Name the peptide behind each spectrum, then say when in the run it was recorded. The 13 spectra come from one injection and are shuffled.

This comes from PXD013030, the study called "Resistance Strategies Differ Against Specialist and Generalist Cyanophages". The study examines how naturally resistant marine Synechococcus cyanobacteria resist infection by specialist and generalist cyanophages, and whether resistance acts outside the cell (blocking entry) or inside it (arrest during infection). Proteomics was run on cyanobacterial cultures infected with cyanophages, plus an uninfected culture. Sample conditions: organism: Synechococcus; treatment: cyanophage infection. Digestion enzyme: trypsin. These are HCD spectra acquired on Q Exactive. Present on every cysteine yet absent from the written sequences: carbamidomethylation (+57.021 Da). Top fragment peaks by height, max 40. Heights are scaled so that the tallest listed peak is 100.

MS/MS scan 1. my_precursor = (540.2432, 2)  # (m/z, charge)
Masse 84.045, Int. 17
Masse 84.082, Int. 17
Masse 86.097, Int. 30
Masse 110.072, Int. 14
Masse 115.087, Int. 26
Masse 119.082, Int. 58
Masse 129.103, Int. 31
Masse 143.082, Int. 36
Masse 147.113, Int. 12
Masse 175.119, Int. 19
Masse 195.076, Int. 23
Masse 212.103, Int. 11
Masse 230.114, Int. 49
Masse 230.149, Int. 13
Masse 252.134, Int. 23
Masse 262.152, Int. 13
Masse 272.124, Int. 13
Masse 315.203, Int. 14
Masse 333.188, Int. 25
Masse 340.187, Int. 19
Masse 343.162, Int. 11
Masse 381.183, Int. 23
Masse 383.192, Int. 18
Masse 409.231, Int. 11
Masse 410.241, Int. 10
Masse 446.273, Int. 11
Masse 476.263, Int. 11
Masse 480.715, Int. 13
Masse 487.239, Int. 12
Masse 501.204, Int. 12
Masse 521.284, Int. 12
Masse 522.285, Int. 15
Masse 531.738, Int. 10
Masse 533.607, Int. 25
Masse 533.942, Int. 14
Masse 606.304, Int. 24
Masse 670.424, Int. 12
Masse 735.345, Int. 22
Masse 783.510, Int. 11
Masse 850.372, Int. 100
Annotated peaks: y7 = 850.37, b2 = 230.11, Imm-L/I = 86.10, y3 = 333.19, y5 = 606.30, y6 = 735.35, y1 = 175.12, Imm-E-H2O = 84.05, y8-H2O++ = 480.72, y2 = 262.15, y4 = 446.27, b2-H2O = 212.10
Shortlist: {"TQDECIASR": "near certain, 99%"}
tR = 51.1 min

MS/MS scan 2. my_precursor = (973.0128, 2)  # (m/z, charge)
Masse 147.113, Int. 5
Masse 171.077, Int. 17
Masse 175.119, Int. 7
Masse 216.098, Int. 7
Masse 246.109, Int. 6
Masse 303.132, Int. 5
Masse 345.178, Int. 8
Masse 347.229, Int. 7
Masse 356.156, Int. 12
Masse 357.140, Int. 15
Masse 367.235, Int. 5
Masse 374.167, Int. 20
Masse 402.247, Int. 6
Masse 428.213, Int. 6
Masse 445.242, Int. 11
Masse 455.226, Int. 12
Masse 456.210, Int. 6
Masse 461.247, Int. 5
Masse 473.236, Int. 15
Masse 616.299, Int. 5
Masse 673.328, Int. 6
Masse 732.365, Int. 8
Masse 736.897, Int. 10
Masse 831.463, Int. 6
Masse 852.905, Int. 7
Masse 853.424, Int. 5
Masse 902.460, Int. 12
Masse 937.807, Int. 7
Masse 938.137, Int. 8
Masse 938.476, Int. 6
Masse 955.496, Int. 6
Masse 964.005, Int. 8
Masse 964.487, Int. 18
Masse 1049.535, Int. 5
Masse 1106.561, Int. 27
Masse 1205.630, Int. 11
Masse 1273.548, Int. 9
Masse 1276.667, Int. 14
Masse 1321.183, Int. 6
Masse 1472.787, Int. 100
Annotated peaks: y15 = 1472.79, y11 = 1106.56, b4 = 374.17, b5 = 473.24, b4-NH3 = 357.14, y13 = 1276.67, b5-H2O = 455.23, b4-H2O = 356.16, y12 = 1205.63, a5 = 445.24, y15++ = 736.90, internal SSAV = 345.18, precursor-H2O++ = 964.01, y7 = 732.37, y1 = 175.12, b2 = 216.10, b5-NH3 = 456.21, y3 = 402.25, internal SSA = 246.11, internal AVPV = 367.24, b3 = 303.13, y10 = 1049.54
Shortlist: {"QSSAVPVAVGFGISGADQVR": "near certain, 99%"}
tR = 164.9 min

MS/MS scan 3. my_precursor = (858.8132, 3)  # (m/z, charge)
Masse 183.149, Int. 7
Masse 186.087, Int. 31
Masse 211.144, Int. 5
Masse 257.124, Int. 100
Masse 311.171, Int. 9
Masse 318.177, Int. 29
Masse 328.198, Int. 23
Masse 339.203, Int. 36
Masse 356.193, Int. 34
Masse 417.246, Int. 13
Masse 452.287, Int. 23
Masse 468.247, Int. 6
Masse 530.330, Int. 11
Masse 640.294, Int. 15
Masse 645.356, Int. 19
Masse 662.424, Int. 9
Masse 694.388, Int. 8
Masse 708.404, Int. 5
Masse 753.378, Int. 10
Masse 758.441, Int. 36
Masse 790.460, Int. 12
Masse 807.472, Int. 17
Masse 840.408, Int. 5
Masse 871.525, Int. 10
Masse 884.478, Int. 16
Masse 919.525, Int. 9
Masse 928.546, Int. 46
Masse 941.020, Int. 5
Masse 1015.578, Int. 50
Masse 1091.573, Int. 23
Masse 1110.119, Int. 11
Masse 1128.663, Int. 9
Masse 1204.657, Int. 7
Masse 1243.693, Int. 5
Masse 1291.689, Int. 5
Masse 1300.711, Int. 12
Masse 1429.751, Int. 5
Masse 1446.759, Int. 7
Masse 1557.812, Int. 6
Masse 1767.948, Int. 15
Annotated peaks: b3 = 257.12, y10 = 1015.58, y9 = 928.55, internal PIQ = 339.20, y7 = 758.44, b4 = 356.19, b2 = 186.09, y3 = 318.18, a4 = 328.20, internal PIQL = 452.29, y6 = 645.36, b8 = 807.47, y18++ = 884.48, y18 = 1767.95, y4 = 417.25, y13 = 1300.71, y22++ = 1110.12, y5 = 530.33, y8 = 871.53, y11 = 1128.66, internal PIQLPI = 662.42, b7 = 694.39, internal PI-CO = 183.15, b15 = 1446.76, internal PIGAE = 468.25, y16 = 1557.81, internal PI = 211.14, y19++ = 941.02, y14 = 1429.75, y12 = 1243.69
Shortlist: {"ANAVPIQLPIGAEGDLSGIIDLVGNK": "near certain, 99%"}
tR = 227.5 min

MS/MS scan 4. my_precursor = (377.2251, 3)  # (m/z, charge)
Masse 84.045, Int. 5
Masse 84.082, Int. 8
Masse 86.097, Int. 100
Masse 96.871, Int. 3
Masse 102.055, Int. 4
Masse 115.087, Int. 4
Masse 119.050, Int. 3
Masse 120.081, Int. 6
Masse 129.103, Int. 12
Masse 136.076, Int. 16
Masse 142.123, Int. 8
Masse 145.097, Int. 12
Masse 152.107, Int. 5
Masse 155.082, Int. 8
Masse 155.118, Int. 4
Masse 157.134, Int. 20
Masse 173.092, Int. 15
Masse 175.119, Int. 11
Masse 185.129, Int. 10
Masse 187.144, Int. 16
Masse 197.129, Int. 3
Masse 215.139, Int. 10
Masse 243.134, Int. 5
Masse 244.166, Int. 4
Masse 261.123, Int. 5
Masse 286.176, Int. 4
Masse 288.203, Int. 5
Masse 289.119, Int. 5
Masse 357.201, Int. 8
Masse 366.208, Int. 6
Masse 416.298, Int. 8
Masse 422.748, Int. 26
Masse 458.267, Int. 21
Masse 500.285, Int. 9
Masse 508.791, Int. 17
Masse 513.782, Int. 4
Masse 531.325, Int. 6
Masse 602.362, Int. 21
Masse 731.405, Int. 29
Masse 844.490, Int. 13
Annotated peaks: Imm-L/I = 86.10, y6 = 731.41, y7++ = 422.75, y8++ = 458.27, y5 = 602.36, internal AL-CO = 157.13, y9++ = 508.79, a2 = 187.14, internal TA = 173.09, y7 = 844.49, internal TA-CO = 145.10, y1 = 175.12, internal AL = 185.13, b2 = 215.14, y6-H2O++ = 357.20, internal TA-H2O = 155.08, Imm-K-NH3 = 84.08, y3 = 416.30, y4 = 531.33, y6++ = 366.21, y2 = 288.20, Imm-E-H2O = 84.05, internal LE = 243.13, Imm-E = 102.06, b3 = 286.18, b2-H2O = 197.13
Shortlist: {"LTALEADKIR": "near certain, 99%"}
tR = 90.1 min

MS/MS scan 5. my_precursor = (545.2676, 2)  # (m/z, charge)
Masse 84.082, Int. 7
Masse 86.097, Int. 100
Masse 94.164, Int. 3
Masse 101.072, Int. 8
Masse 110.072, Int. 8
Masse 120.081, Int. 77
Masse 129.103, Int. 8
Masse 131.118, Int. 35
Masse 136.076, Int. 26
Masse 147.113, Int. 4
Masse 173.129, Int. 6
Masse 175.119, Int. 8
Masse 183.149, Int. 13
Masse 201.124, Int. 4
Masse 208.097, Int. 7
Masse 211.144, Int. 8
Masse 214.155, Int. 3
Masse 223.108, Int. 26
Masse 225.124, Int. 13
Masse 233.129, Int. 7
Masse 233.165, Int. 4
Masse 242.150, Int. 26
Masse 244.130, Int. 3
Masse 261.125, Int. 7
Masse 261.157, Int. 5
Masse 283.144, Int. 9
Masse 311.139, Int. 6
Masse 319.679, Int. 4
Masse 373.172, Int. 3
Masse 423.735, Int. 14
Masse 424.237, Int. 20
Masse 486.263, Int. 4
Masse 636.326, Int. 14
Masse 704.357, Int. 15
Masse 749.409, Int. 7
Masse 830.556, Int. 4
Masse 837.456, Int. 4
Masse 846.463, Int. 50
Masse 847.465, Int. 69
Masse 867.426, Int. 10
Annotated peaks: Imm-L/I = 86.10, Imm-F = 120.08, Imm-Y = 136.08, y2 = 223.11, b6 = 704.36, b7 = 867.43, internal FY-CO = 283.14, Imm-K-NH3 = 84.08, internal FY = 311.14, b2 = 244.13, b3 = 373.17
Shortlist: {"DKEIAFYFG": "near certain, 98%"}
tR = 176.1 min

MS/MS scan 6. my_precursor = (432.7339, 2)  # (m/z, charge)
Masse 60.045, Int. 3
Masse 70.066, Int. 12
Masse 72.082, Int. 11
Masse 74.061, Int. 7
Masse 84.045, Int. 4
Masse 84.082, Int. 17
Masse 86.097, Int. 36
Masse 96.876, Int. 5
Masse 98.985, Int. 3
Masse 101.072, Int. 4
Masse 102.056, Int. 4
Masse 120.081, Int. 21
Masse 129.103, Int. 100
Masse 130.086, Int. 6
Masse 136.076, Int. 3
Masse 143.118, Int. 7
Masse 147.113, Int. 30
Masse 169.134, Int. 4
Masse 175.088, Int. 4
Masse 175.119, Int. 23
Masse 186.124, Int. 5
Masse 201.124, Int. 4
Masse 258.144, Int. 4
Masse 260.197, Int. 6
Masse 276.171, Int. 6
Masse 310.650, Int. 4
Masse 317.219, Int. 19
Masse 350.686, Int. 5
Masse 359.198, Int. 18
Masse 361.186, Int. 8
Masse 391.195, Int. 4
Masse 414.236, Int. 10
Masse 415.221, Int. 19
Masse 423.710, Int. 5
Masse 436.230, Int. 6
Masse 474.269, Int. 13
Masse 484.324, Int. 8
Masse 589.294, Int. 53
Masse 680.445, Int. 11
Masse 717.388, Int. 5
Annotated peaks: y5 = 589.29, Imm-L/I = 86.10, y1 = 175.12, Imm-F = 120.08, y6++ = 359.20, Imm-K-NH3 = 84.08, y4 = 474.27, y3 = 361.19, b2 = 276.17, y6-NH3++ = 350.69, y6 = 717.39, b3 = 391.20
Shortlist: {"FKDLADR": "near certain, 99%"}
tR = 58.3 min

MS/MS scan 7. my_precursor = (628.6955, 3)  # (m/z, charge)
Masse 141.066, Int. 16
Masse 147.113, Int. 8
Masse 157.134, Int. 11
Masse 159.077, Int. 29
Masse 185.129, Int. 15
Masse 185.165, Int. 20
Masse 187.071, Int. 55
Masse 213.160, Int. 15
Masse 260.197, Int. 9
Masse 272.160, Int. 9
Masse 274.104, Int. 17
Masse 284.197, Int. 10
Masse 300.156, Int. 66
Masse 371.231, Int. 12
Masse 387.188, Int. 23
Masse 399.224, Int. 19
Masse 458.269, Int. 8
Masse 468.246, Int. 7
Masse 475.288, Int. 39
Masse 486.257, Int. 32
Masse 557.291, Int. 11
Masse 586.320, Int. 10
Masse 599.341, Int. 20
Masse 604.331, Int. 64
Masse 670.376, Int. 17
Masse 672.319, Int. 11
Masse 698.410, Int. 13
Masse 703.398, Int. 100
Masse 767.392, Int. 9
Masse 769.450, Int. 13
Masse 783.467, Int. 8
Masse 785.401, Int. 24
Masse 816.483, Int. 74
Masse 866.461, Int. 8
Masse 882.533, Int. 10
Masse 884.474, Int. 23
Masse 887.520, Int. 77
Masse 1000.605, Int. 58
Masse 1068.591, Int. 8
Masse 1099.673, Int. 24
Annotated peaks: y6 = 703.40, y8 = 887.52, y7 = 816.48, b3 = 300.16, y5 = 604.33, y9 = 1000.61, b2 = 187.07, y4 = 475.29, b5 = 486.26, a2 = 159.08, b8 = 785.40, y10 = 1099.67, internal SDAL = 387.19, b9 = 884.47, internal LV-CO = 185.17, b4 = 399.22, internal SDA = 274.10, internal AL = 185.13, internal LV = 213.16, y3-NH3 = 371.23, b7 = 672.32, internal AL-CO = 157.13, y5-H2O = 586.32, internal ALV = 284.20, y2 = 260.20, b8-H2O = 767.39, a3 = 272.16, y1 = 147.11, b11 = 1068.59, b9-H2O = 866.46, b5-H2O = 468.25
Shortlist: {"GELVSDALVLAIVESQLK": "near certain, 99%"}
tR = 228.2 min

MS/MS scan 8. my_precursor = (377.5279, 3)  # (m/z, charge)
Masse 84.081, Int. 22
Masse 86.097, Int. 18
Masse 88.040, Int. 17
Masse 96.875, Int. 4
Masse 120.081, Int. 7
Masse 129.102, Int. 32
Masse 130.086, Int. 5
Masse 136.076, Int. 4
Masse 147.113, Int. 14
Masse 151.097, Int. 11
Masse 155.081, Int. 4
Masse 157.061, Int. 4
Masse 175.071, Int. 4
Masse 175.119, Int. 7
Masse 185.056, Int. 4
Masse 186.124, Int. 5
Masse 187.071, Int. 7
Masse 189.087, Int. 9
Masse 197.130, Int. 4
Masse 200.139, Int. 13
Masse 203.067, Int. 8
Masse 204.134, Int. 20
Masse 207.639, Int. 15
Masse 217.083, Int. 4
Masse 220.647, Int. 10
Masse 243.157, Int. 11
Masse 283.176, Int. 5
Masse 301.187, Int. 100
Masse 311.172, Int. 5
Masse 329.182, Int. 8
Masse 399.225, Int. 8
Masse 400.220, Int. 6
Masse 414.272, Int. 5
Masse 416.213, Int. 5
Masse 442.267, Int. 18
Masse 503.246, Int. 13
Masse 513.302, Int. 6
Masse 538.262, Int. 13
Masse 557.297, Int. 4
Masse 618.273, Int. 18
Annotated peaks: y3 = 301.19, y1-H2O = 129.10, Imm-K-NH3 = 84.08, y2 = 204.13, b4 = 442.27, y6 = 618.27, Imm-L/I = 86.10, Imm-D = 88.04, y1 = 147.11, b2 = 200.14, y5 = 503.25, y3++ = 151.10, b3 = 329.18, internal DS = 203.07, internal AD = 187.07, b5 = 513.30, a4 = 414.27, y2-H2O = 186.12, y1-NH3 = 130.09, y3-H2O = 283.18, y4 = 416.21, b3-H2O = 311.17, internal DS-CO = 175.07, internal PG = 155.08, internal DS-H2O = 185.06
Shortlist: {"AKEIADSDPGK": "near certain, 99%"}
tR = 45.6 min

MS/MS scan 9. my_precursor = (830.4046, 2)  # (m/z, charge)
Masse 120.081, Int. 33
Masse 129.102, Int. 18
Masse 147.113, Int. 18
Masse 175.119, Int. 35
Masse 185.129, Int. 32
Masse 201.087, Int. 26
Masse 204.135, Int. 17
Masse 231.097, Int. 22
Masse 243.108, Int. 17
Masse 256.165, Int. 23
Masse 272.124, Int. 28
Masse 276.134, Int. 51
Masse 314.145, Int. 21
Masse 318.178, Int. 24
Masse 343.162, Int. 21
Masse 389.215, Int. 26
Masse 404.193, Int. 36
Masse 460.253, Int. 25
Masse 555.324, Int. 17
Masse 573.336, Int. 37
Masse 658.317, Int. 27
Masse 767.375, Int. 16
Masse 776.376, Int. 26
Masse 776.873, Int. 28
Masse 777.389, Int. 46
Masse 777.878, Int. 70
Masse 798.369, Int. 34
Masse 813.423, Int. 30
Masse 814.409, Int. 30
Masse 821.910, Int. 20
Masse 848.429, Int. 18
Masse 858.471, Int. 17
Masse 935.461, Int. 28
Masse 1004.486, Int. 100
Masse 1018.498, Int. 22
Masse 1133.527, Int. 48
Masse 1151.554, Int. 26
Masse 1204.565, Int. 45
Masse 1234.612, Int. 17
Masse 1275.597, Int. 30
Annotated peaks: y12 = 1133.53, y13 = 1204.57, y7 = 573.34, b2 = 185.13, y14 = 1275.60, internal AAE = 272.12, y5 = 389.22, y6 = 460.25, y4 = 318.18, b3 = 256.17, y11 = 1018.50, internal AAEA = 343.16, y1-H2O = 129.10, y1 = 147.11, internal AGGG = 243.11, y10 = 858.47, y2 = 204.14
Shortlist: {"LAAEAADCDAVLAAGGGK": "near certain, 99%"}
tR = 118.7 min

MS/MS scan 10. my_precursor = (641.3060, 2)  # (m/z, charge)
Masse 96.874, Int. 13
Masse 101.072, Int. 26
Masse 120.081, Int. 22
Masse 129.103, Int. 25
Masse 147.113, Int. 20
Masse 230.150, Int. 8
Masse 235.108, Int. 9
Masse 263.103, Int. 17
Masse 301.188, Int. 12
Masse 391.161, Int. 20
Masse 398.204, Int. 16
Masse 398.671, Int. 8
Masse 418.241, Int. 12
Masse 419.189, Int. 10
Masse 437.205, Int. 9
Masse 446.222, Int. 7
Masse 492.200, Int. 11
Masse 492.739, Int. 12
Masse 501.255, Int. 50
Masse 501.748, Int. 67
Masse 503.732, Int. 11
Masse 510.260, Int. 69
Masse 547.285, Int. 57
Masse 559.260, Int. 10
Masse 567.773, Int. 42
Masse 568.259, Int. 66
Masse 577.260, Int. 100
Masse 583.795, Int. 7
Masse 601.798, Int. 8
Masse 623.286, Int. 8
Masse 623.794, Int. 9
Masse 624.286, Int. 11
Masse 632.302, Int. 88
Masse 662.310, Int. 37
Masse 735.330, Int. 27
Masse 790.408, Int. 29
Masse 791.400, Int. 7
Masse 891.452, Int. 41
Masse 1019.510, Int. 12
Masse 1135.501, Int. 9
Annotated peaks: precursor-H2O++ = 632.30, y8++ = 510.26, y8-NH3++ = 501.75, b9++ = 568.26, y4 = 547.29, y8-H2O++ = 501.26, y9++ = 567.77, y7 = 891.45, y5 = 662.31, y6 = 790.41, b6 = 735.33, Imm-Q = 101.07, y1-H2O = 129.10, Imm-F = 120.08, b3 = 391.16, y1 = 147.11, b2 = 263.10, y8 = 1019.51, y3 = 418.24, b9 = 1135.50, a2 = 235.11, internal TK = 230.15
Shortlist: {"FDQTKDERDK": "near certain, 99%"}
tR = 44.1 min

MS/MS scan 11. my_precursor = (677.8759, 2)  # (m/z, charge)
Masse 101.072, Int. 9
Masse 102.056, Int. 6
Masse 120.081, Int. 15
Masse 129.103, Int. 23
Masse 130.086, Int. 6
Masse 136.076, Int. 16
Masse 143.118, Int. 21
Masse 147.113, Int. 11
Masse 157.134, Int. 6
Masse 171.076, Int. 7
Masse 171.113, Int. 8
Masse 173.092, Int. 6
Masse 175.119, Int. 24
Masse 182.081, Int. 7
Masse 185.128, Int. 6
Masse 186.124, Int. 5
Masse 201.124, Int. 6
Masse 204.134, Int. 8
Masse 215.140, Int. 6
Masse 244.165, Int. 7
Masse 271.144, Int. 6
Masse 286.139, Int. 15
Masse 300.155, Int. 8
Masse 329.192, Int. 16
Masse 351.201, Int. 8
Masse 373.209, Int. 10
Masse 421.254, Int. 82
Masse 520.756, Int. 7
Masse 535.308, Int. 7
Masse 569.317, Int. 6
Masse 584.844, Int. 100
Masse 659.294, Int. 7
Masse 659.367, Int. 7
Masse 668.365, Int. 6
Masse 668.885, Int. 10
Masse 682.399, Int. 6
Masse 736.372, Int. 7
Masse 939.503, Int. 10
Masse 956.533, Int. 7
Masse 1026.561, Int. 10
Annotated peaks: y11++ = 584.84, y8++ = 421.25, y1 = 175.12, y3 = 329.19, b3 = 286.14, y9-NH3 = 939.50, b10 = 1026.56, internal LDA = 300.16, y10++ = 535.31, y9 = 956.53, y6-NH3 = 682.40, y5-NH3 = 569.32, internal LT = 215.14, internal AL = 185.13, internal AL-CO = 157.13
Shortlist: {"ADVLDAALTRPGR": "near certain, 99%"}
tR = 122.4 min

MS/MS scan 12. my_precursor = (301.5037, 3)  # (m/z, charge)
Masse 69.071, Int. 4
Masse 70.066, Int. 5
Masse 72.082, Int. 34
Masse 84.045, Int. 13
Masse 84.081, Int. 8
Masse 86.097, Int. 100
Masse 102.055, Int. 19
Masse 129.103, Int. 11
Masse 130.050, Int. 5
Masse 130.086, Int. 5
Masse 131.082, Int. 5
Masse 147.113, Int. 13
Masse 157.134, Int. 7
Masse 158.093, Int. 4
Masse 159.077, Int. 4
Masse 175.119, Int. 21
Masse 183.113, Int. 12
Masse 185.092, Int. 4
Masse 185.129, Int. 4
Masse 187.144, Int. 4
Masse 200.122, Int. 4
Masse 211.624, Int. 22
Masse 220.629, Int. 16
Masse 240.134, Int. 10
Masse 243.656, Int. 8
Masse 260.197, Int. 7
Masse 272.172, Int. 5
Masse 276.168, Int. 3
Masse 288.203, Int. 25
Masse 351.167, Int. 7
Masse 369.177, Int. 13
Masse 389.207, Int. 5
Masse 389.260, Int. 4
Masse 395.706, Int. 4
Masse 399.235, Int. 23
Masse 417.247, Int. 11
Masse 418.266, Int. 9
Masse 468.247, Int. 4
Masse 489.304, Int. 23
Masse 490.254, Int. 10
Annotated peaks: Imm-L/I = 86.10, Imm-V = 72.08, y2 = 288.20, y3-H2O = 399.24, y1 = 175.12, a1 = 102.06, b3-H2O = 369.18, Imm-E-H2O = 84.05, y3 = 417.25, b2-H2O = 240.13, Imm-K-NH3 = 84.08, y3-H2O++ = 200.12, b4-H2O = 468.25, b3-H2O++ = 185.09, y1-NH3 = 158.09
Shortlist: {"EKEVELR": "very likely, 90%"}
tR = 50.5 min

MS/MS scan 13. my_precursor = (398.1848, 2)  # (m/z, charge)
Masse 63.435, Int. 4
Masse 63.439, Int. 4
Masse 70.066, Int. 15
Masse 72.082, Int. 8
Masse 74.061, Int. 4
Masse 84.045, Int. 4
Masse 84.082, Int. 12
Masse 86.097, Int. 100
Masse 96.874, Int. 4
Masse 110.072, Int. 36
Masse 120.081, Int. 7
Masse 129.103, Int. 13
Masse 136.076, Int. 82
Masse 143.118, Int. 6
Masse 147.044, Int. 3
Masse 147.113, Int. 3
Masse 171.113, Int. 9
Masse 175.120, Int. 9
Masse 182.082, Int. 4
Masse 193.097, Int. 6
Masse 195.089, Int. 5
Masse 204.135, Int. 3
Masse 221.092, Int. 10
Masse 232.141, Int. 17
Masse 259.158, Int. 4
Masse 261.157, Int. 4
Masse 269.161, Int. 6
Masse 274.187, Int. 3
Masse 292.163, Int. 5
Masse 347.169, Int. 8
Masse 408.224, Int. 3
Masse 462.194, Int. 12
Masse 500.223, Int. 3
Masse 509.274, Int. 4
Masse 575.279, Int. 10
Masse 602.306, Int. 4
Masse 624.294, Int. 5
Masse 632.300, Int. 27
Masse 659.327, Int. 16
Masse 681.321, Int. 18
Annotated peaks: Imm-L/I = 86.10, Imm-Y = 136.08, y6 = 632.30, y2 = 232.14, y4 = 462.19, b2 = 221.09, y5 = 575.28, y1 = 175.12, internal GL = 171.11, y3 = 347.17, internal GL-CO = 143.12, a2 = 193.10
Shortlist: {"YGLDDGR": "near certain, 99%"}
tR = 66.0 min